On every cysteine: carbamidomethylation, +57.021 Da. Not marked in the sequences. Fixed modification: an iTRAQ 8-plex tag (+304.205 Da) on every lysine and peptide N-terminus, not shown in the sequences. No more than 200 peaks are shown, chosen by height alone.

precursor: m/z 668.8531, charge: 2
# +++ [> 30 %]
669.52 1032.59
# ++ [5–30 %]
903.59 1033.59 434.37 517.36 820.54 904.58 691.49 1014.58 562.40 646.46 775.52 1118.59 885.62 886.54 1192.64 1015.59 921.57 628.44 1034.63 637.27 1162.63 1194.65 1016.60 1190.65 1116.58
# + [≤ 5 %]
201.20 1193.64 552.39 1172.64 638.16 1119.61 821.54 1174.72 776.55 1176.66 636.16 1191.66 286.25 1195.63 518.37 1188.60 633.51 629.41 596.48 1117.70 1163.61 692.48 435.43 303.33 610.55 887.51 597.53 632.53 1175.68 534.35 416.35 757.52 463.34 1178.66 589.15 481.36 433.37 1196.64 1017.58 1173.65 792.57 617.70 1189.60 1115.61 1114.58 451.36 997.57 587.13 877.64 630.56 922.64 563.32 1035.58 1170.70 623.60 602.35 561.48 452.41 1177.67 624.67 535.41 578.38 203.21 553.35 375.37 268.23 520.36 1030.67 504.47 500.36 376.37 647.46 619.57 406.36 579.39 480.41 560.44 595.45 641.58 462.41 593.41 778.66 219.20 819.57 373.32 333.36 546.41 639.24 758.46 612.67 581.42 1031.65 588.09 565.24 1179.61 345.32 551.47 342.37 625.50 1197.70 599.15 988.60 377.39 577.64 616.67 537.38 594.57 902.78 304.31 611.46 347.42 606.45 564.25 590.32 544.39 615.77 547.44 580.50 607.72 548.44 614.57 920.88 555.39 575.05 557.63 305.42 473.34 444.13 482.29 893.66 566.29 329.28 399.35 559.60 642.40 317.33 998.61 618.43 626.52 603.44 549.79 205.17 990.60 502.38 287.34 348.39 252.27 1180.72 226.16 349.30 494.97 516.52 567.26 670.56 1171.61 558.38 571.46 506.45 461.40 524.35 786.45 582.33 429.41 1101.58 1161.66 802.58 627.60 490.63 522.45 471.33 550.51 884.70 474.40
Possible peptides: {"EQEETIQR": "99%"}
Molecular formula: C48[13C]7H93N16[15N]O21
Calculated mass: 1335.6937 Da
Error: -1.5 ppm
Share of listed intensity explained: 29%
Bonds covered: 7 of 7
Protein match: Syntaxin-5 (Stx5, Q08851)
Residues: 296-303
Peak annotations: 286.25 (y2-NH3) | 303.33 (y2) | 406.36 (a1) | 416.35 (y3) | 434.37 (b1) | 435.43 (b1 isotope) | 517.36 (y4) | 518.37 (y4 isotope) | 544.39 (b2-H2O) | 562.40 (b2) | 563.32 (b2 isotope) | 628.44 (y5-H2O) | 646.46 (y5) | 647.46 (y5 isotope) | 691.49 (b3) | 692.48 (b3 isotope) | 757.52 (y6-H2O) | 775.52 (y6) | 776.55 (y6 isotope) | 820.54 (b4) | 821.54 (b4 isotope) | 885.62 (y7-H2O) | 903.59 (y7) | 904.58 (y7 isotope) | 921.57 (b5) | 922.64 (b5 isotope) | 1034.63 (b6) | 1035.58 (b6 isotope) | 1162.63 (b7) | 1163.61 (b7 isotope)

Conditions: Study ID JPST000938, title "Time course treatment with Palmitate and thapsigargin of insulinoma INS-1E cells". The sample is from Rattus rattus. Experimental condition: material: INS-1E insulinoma cells; strain: INS-1E. Enzyme used for proteolysis: trypsin. Measured on LTQ Orbitrap Velos (CID). Fragments were measured at unit resolution, so match them within 0.5 m/z.